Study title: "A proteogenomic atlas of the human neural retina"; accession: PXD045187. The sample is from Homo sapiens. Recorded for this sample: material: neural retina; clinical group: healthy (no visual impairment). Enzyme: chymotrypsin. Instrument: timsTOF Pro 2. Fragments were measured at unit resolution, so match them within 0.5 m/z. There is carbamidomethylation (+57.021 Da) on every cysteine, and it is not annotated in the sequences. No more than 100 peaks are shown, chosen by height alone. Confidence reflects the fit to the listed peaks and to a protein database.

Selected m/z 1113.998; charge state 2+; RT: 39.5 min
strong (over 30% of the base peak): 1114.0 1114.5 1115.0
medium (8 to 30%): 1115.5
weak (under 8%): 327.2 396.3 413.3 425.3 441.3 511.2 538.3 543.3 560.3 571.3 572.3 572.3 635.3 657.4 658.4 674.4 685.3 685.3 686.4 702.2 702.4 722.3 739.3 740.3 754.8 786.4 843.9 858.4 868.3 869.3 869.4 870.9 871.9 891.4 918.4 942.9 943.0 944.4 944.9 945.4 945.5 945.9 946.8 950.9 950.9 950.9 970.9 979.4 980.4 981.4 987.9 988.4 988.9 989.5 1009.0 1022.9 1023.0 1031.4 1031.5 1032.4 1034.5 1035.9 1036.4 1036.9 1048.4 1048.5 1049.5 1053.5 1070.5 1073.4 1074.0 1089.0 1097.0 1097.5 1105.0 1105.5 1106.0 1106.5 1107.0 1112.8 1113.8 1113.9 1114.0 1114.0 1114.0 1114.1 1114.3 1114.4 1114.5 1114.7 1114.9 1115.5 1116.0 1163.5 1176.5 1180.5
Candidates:
1) VGGLNFNTDEQALEDHFSSF - 99%
Modified residues: none | Calculated monoisotopic mass: 2225.9865 Da | Intensity explained: 8% | Protein: RNA-binding protein 3 (RBM3, P98179) | Residues: 10-29 | Species: Homo sapiens | Measured neutral mass: 2225.981 Da | Residues the ladder does not order: V1-L4, F6-N7, T8-D9, Q11-A12, D15-S18, S19-F20
Interpreted peaks:
  739.3 y6
  868.3 y7
  981.4 y8
  1180.5 y10
  327.2 b4
  441.3 b5
  702.4 b7
  918.4 b9
  987.9 b18^2
  571.3 b6-NH3
  685.3 b7-NH3
  786.4 b8-NH3
  413.3 a5
  560.3 a6
  674.4 a7
  1105.0 precursor-H2O^2
  869.3 y7 M+1